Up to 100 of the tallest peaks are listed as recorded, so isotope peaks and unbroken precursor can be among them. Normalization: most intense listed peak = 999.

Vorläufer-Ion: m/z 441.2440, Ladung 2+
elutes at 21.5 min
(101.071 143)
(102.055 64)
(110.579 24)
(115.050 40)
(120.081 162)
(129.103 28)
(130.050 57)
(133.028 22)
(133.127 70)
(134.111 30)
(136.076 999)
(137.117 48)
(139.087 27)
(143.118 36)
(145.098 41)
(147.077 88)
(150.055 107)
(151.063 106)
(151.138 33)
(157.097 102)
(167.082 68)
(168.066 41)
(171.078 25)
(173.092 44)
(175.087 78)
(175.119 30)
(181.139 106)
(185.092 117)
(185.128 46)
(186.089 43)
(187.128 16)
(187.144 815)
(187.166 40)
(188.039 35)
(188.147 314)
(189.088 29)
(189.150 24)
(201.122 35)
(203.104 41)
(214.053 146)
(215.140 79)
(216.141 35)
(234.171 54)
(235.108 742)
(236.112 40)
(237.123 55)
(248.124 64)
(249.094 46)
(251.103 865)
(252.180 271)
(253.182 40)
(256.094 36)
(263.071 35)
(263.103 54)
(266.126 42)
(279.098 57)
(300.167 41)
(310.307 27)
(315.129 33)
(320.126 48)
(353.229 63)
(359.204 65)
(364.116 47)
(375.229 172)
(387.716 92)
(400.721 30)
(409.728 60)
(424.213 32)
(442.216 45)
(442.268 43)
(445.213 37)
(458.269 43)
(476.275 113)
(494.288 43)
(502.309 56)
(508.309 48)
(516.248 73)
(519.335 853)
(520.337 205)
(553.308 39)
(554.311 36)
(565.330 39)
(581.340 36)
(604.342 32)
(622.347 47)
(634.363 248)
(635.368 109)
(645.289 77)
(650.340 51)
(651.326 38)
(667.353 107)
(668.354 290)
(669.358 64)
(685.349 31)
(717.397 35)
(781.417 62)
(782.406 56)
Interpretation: TLNAETPK[+8.0142] (very low, 30%); else anything else (moderate, 70%)
Peak identities: 102.055 imm E, 137.117 y1-H2O, 187.144 a2, 215.140 b2, 234.171 y2-H2O, 252.180 y2, 253.182 y2 13C, 353.229 y3, 553.308 y5, 667.353 y6

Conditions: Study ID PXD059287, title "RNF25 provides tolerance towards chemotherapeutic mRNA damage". Sample source (organism): Homo sapiens. Sample conditions: strain: HAP1; material: cells; dose: 5 µM; time: 4 hours; extract: diGly (ubiquitin remnant) peptide enrichment. Digestion enzyme: trypsin. Instrument: Q Exactive Plus (fragmentation by HCD).